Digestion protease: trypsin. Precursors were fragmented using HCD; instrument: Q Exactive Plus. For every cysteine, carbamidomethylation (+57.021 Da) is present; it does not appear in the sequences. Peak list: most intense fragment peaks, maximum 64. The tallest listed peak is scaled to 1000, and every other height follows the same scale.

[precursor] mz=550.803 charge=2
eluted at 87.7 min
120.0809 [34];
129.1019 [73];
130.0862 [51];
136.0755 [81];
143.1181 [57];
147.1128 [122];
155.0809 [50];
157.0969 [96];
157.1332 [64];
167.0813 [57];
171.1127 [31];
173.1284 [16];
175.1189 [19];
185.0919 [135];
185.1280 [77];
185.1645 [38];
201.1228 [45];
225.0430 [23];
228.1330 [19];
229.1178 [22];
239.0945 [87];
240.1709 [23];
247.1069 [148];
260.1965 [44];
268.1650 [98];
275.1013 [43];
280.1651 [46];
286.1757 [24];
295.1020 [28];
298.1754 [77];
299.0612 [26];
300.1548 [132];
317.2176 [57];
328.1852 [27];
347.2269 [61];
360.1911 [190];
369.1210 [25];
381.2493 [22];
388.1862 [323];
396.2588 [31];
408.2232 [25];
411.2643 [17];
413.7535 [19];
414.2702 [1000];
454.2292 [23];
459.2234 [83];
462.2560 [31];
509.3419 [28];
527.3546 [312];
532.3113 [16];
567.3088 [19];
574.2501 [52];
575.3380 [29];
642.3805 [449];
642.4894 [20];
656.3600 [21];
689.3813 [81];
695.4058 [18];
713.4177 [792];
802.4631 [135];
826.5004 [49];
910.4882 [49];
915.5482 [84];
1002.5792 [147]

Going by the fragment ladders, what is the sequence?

Taking the precursor at m/z 550.803 with its charge of 2+, we get a neutral mass of 1099.591 Da.

y series | from C-terminus | start H2O + H+ (19.018):
y1 147.1128: +128.0950 = K
y2 260.1965: +113.0837 = L/I
y3 317.2176: +57.0211 = G
y4 414.2702: +97.0526 = P
y5 527.3546: +113.0844 = L/I
y6 642.3805: +115.0259 = D
y7 713.4177: +71.0372 = A
y8 826.5004: +113.0827 = L/I
Beyond the last y ion, up to the whole peptide (MH+): 274.10 = maybe H + H

From a start of one proton (1.007), the b ions read from the N-terminal end:
b(n) 275.1013: +274.0940 = residues not identified by this step
b(n) 388.1862: +113.0849 = L/I
b(n) 459.2234: +71.0372 = A
b(n) 574.2501: +115.0267 = D

That gives [gap 274.0940]LADLPGLK; these steps do not settle the rest. L stands for leucine or isoleucine, which have the same mass.

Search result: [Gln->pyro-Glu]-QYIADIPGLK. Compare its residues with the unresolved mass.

274.0940 = [Gln->pyro-Glu]-QY (calculated 274.095)
Total: 1099.591 Da calculated, 1099.591 Da from the precursor.

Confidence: confident, 99%
Interpreted peaks: 147.1128 y1+, 260.1965 y2+, 317.2176 y3+, 414.2702 y4+, 527.3546 y5+, 642.3805 y6+, 713.4177 y7+, 826.5004 y8+, 413.7535 y8++, 275.1013 b2+, 388.1862 b3+, 459.2234 b4+, 574.2501 b5+, 129.1019 y1-H2O+, 130.0862 y1-NH3+, 396.2588 y4-H2O+, 695.4058 y7-H2O+, 247.1069 a2+, 360.1911 a3+, 143.1181 int GL-CO, 155.0809 int PG, 157.1332 int IA-CO, 171.1127 int GL, 185.1280 int IA, 201.1228 int DI-CO, 229.1178 int DI, 268.1650 int IPG, 300.1548 int IAD, 381.2493 int IPGL, 136.0755 immonium Y